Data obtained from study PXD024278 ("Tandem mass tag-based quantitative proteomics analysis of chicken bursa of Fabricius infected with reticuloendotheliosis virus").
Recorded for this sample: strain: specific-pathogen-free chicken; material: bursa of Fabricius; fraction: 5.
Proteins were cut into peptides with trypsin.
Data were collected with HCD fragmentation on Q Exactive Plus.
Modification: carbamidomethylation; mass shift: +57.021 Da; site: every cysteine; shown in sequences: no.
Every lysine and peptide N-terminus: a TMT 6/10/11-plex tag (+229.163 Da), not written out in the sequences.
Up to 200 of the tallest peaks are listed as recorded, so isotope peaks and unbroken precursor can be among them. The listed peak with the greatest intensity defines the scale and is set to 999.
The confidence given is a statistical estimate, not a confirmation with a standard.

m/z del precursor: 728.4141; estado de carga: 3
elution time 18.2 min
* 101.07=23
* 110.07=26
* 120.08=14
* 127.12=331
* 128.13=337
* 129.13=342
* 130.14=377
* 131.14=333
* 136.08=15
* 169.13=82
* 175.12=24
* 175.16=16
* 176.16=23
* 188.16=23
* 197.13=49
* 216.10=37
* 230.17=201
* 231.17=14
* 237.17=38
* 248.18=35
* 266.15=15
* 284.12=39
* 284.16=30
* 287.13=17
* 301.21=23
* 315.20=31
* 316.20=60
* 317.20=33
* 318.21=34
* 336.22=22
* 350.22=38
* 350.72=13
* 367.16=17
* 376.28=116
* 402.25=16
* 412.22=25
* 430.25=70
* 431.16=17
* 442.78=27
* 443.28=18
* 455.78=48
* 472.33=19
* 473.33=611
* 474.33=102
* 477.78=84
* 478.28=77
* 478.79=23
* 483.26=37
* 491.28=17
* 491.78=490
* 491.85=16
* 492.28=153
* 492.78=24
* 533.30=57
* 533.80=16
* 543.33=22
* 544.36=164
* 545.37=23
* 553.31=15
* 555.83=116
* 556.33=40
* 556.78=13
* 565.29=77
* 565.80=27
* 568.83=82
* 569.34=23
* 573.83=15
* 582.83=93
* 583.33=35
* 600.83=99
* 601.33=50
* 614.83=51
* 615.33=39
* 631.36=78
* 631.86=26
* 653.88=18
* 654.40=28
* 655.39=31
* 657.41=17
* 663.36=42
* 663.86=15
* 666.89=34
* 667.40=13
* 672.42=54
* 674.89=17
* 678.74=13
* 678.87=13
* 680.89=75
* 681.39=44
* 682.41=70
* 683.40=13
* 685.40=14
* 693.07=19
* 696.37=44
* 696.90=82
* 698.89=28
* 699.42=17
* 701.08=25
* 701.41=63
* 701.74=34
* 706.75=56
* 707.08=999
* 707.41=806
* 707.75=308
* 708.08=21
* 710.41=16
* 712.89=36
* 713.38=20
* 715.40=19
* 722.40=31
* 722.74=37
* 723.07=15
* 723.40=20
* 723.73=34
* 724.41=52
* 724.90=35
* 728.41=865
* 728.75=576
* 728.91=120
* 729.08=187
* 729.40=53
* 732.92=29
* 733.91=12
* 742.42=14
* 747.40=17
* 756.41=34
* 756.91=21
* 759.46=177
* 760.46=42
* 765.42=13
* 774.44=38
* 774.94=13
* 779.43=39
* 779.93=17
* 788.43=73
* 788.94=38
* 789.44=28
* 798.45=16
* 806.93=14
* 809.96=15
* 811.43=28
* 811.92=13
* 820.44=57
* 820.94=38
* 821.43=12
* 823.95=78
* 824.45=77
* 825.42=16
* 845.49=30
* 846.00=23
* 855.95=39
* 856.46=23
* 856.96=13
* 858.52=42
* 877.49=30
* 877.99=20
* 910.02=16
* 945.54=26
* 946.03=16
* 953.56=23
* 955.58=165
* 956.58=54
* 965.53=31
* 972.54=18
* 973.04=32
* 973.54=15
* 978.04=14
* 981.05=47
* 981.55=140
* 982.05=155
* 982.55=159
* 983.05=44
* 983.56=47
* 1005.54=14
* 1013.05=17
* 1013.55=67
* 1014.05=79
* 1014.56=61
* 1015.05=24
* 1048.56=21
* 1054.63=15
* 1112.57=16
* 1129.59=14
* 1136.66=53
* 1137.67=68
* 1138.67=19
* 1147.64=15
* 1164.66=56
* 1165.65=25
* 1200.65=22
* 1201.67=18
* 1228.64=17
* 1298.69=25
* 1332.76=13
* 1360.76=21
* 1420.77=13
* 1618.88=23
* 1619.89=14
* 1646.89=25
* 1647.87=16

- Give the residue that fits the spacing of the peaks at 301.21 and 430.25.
  The spacing comes out at 129.04. That corresponds to glutamate (E), residue mass 129.04.

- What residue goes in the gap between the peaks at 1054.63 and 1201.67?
  The spacing comes out at 147.04. That corresponds to methionine (M) with oxidation, residue mass 147.04.

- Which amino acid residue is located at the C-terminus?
  That is lysine (K).

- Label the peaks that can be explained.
  101.07  immonium Q
127.12  reporter ion
128.13  reporter ion
129.13  reporter ion
130.14  reporter ion
131.14  reporter ion
230.17  intact tag
231.17  intact tag isotope
237.17  y(2)++
266.15  internal PVS-H2O
284.12  internal PAD
284.16  internal PVS
287.13  internal SQA
301.21  b(1)
350.22  b(4)++
350.72  b(4)++ isotope
376.28  y(1)
402.25  a(2)
412.22  internal PVSQ
430.25  b(2)
431.16  internal PADM[Oxidation]
473.33  y(2)
474.33  y(2) isotope
483.26  b(7)-NH3++
491.78  b(7)++
492.28  b(7)++ isotope
492.78  b(7)++ 2nd isotope
543.33  b(3)
544.36  y(3)
545.37  y(3) isotope
556.78  b(8)-NH3++
565.29  b(8)++
565.80  b(8)++ isotope
614.83  b(9)++
655.39  y(4)-NH3
663.36  b(10)++
663.86  b(10)++ isotope
672.42  y(4)
682.41  b(4)-NH3
699.42  b(4)
707.08  parent-CH4SO+++
707.41  parent-CH4SO+++ isotope
707.75  parent-CH4SO+++ 2nd isotope
708.08  parent-CH4SO+++ 3rd isotope
712.89  b(11)++
713.38  b(11)++ isotope
722.40  parent-H2O+++
722.74  parent-H2O+++ isotope
723.07  parent-H2O+++ 2nd isotope
723.40  parent-H2O+++ 3rd isotope
728.41  parent+++
728.75  parent+++ isotope
729.08  parent+++ 2nd isotope
742.42  y(5)-NH3
747.40  b(12)-H2O++
756.41  b(12)++
756.91  b(12)++ isotope
759.46  y(5)
760.46  y(5) isotope
811.43  b(13)-H2O++
820.44  b(13)++
820.94  b(13)++ isotope
821.43  b(13)++ 2nd isotope
845.49  y(14)-CH4SO++
846.00  y(14)-CH4SO++ isotope
855.95  b(14)++
856.46  b(14)++ isotope
856.96  b(14)++ 2nd isotope
858.52  y(6)
877.49  y(14)++
877.99  y(14)++ isotope
955.58  y(7)
956.58  y(7) isotope
965.53  b(7)-NH3
1054.63  y(8)
1112.57  b(8)-NH3
1129.59  b(8)
1137.67  y(9)-CH4SO
1138.67  y(9)-CH4SO isotope
1164.66  b(9)-CH4SO
1165.65  b(9)-CH4SO isotope
1200.65  a(9)
1201.67  y(9)
1228.64  b(9)
1298.69  y(10)-H2O

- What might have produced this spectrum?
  {"AELRPADM[Oxidation]VPVSQAPK": "almost certain, 99%"}